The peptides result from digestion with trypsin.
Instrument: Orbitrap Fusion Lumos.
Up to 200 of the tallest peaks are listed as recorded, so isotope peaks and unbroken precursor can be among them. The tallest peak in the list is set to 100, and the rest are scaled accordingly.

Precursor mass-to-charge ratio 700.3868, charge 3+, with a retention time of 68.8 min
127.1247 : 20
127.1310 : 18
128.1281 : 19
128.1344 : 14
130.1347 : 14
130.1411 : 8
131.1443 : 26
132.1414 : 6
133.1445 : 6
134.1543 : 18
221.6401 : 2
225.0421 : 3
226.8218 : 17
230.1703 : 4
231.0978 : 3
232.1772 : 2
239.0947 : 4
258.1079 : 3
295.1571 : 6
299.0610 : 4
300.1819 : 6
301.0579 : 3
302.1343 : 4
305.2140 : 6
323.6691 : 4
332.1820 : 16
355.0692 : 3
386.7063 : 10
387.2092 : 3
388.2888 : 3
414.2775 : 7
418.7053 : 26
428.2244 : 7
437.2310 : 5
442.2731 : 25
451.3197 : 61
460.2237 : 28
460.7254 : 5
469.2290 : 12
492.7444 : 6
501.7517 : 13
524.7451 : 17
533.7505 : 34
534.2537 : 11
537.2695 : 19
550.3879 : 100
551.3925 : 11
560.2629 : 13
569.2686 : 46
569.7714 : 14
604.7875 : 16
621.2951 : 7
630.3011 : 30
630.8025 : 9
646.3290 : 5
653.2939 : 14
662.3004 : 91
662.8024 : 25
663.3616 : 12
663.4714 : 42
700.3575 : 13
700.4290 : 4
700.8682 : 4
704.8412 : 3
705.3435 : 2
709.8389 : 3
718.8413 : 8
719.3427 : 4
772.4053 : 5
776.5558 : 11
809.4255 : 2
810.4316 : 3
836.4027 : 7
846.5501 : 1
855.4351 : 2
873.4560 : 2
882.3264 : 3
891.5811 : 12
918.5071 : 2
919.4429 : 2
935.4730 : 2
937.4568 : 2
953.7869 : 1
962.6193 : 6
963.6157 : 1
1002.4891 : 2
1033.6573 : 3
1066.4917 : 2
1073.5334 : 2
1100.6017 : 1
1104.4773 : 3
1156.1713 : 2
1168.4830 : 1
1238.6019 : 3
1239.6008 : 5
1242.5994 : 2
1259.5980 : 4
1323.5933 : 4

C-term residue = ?
It is lysine (K).

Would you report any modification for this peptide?
Yes, the peptide has a TMTpro tag on the N-terminus, oxidation on M2, oxidation to kynurenine on W4 and a TMTpro tag on K13.

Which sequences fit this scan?
(tmtpro)-HM(ox)GW(kyn)TEAADLIVK(tmtpro) - fairly high

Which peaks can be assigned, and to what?
127.1247 tag reporter, 127.1310 tag reporter, 128.1281 tag reporter, 128.1344 tag reporter, 130.1347 tag reporter, 130.1411 tag reporter, 131.1443 tag reporter, 132.1414 tag reporter, 133.1445 tag reporter, 134.1543 tag reporter, 221.6401 b1++, 231.0978 TE internal, 258.1079 AAD internal, 295.1571 b2++, 302.1343 TEA internal, 305.2140 intact tag, 323.6691 b3++, 414.2775 a1, 418.7053 b4++, 442.2731 b1, 451.3197 y1, 460.2237 b5-H2O++, 460.7254 b5-H2O++ isotope, 469.2290 b5++, 524.7451 b6-H2O++, 533.7505 b6++, 534.2537 b6++ isotope, 550.3879 y2, 551.3925 y2 isotope, 560.2629 b7-H2O++, 569.2686 b7++, 569.7714 b7++ isotope, 604.7875 b8++, 646.3290 b3, 653.2939 b9-H2O++, 662.3004 b9++, 662.8024 b9++ isotope, 663.4714 y3, 709.8389 b10-H2O++, 718.8413 b10++, 719.3427 b10++ isotope, 772.4053 b4-CH4SO, 776.5558 y4, 836.4027 b4, 873.4560 b5-CH4SO, 891.5811 y5, 919.4429 b5-H2O, 937.4568 b5, 962.6193 y6, 963.6157 y6 isotope, 1002.4891 b6-CH4SO, 1033.6573 y7, 1066.4917 b6, 1073.5334 b7-CH4SO, 1259.5980 b9-CH4SO, 1323.5933 b9